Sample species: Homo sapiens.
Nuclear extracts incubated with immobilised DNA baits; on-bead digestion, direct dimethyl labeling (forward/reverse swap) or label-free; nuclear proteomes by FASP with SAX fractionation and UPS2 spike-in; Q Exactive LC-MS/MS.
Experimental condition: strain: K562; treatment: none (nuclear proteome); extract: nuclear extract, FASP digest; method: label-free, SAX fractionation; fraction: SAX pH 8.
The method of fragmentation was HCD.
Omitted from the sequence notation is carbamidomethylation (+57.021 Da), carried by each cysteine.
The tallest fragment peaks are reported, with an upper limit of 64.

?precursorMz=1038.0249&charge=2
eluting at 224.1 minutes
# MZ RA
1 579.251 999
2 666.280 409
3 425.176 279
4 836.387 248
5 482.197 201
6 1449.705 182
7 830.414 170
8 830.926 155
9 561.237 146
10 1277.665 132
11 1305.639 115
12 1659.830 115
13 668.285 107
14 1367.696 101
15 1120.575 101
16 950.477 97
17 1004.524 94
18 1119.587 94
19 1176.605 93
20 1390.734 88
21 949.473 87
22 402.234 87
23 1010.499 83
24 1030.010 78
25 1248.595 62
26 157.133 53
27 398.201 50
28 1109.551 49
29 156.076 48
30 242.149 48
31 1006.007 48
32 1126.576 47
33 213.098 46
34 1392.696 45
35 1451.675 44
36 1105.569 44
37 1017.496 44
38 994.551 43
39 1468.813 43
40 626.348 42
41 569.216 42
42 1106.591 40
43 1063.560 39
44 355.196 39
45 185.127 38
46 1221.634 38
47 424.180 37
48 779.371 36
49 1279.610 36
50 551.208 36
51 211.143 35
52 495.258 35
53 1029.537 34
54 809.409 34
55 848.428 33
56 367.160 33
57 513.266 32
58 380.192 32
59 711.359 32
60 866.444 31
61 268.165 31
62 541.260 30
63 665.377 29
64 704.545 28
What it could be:
1. AIGSSPLGSGEGLLGLSPGPN[+0.9840]GH, almost certain, 99%
Formula: C89H143N25O32; Error: +1.0 ppm; Intensity explained: 64%; Backbone bonds with an ion: 16 of 22; From protein: Ribonucleoprotein PTB-binding 1 (RAVER1, Q8IY67); Species: Homo sapiens; Stretches of unproven order: A1-I2, G8-S9, G10-E11, G12-L13, P20-N21
Peaks accounted for:
* 156.076 = y1
* 213.098 = y2
* 425.176 = y4
* 482.197 = y5
* 579.251 = y6
* 666.280 = y7
* 779.371 = y8
* 836.387 = y9
* 949.473 = y10
* 1119.587 = y12
* 1305.639 = y14
* 1449.705 = y16
* 1659.830 = y18
* 830.414 = y18(2+)
* 185.127 = b2
* 242.149 = b3
* 513.266 = b6
* 626.348 = b7
* 1126.576 = b13
* 398.201 = b5-18
* 495.258 = b6-18
* 809.409 = b10-18
* 1221.634 = b14-18
* 157.133 = a2
* 211.143 = int. PL
* 268.165 = int. PLG
* 355.196 = int. SPLG
* 367.160 = int. PGPN[+0.9840]
* 424.180 = int. PGPN[+0.9840]G
* 541.260 = int. PLGSGE
* 950.477 = y10+i